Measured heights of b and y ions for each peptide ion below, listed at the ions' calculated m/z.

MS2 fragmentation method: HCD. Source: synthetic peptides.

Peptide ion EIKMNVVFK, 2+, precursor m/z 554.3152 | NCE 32
147.113:74 y1
243.134:6 b2
294.181:100 y2
358.194:1 b6(2+)
371.229:3 b3
393.250:23 y3
433.252:63 y7(2+)
489.794:17 y8(2+)
492.318:9 y4
502.269:4 b4
606.361:28 y5
616.312:4 b5
715.381:11 b6
737.401:71 y6
814.449:5 b7
865.496:54 y7
961.518:4 b8

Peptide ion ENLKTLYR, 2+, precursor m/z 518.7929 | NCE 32
175.119:15 y1
244.093:38 b2
338.182:13 y2
340.708:8 y5(2+)
357.177:3 b3
397.250:8 y6(2+)
451.266:22 y3
454.272:16 y7(2+)
485.272:1 b4
552.314:100 y4
586.320:1 b5
680.409:58 y5
699.404:1 b6
793.493:26 y6
862.467:1 b7
907.536:2 y7

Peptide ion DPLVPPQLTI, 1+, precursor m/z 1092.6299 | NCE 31
213.087:1 b2
233.150:1 y2
326.171:7 b3
425.239:2 b4
522.292:1 b5
571.345:7 y5
668.398:100 y6
767.466:1 y7
860.488:1 b8

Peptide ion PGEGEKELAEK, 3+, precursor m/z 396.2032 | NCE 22
147.113:21 y1
155.081:6 b2
276.155:5 y2
284.124:9 b3
299.645:1 b6(2+)
341.146:5 b4
347.193:14 y3
359.211:9 y6(2+)
364.167:16 b7(2+)
420.709:7 b8(2+)
452.243:15 y8(2+)
456.227:4 b9(2+)
460.277:26 y4
470.188:20 b5
516.764:10 y9(2+)
520.748:11 b10(2+)
545.275:100 y10(2+)
589.319:26 y5
598.283:8 b6
717.414:2 y6
727.326:2 b7
903.478:1 y8
911.447:3 b9

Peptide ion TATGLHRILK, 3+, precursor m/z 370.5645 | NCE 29
147.113:18 y1
173.092:25 b2
260.197:7 y2
333.724:13 y5(2+)
369.206:2 b7(2+)
390.266:8 y6(2+)
418.777:27 y7(2+)
469.301:100 y8(2+)
504.819:42 y9(2+)
529.382:6 y4
666.441:17 y5
836.547:4 y7

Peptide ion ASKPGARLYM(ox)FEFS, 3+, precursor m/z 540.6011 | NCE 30
106.050:84 y1
159.076:8 b2
253.118:88 y2
287.171:12 b3
334.696:1 b7(2+)
382.161:1 y3
384.224:2 b4
391.238:2 b8(2+)
441.246:2 b5
472.769:23 b9(2+)
546.287:93 b10(2+)
619.821:55 b11(2+)
668.384:2 b7
684.342:100 b12(2+)
757.877:9 b13(2+)
781.468:2 b8
944.531:3 b9
1091.567:4 b10
1238.635:1 b11
1367.678:4 b12

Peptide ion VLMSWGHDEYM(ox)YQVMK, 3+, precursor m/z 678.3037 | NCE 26
147.113:9 y1
213.160:25 b2
278.153:4 y2
668.344:3 y5
680.289:9 y10(2+)
708.800:11 y11(2+)
801.839:16 y12(2+)
845.355:32 y13(2+)
910.876:100 y14(2+)
967.418:23 y15(2+)
1222.512:3 y9

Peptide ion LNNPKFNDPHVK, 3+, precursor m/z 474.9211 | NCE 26
147.113:7 y1
228.134:32 b2
240.650:32 y4(2+)
246.181:8 y2
342.177:6 b3
383.240:7 y3
428.719:4 y7(2+)
472.235:1 b8(2+)
480.293:100 y4
492.767:9 y8(2+)
541.293:58 y9(2+)
589.291:7 b10(2+)
595.320:7 y5
598.315:50 y10(2+)
655.336:61 y11(2+)
709.363:10 y6
714.393:1 b6
856.431:24 y7
943.463:7 b8
984.526:3 y8
1081.579:5 y9

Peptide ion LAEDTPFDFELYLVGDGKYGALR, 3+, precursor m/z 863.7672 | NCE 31
175.119:6 y1
185.128:53 b2
314.171:9 b3
416.262:10 y4
429.198:10 b4
518.283:5 y10(2+)
530.246:7 b5
579.325:12 y5
656.356:9 y12(2+)
712.898:7 y13(2+)
764.441:37 y7
777.420:6 y14(2+)
850.954:16 y15(2+)
879.468:12 y8
908.467:20 y16(2+)
936.490:100 y9
982.002:10 y17(2+)
1030.528:86 y18(2+)
1035.558:56 y10
1081.052:14 y19(2+)
1138.565:7 y20(2+)
1148.642:42 y11
1151.549:4 b21(2+)
1203.087:12 y21(2+)
1311.706:40 y12
1424.790:21 y13
1553.832:11 y14
1700.901:8 y15

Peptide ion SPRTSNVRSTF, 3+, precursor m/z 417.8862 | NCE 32
166.086:100 y1
267.134:6 y2
341.193:6 b3
442.241:17 b4
449.746:39 b8(2+)
493.262:25 b9(2+)
510.267:72 y4
529.273:25 b5
534.283:22 y9(2+)
543.786:37 b10(2+)
582.810:49 y10(2+)
609.336:40 y5
643.316:54 b6
723.378:17 y6
742.384:6 b7
810.410:6 y7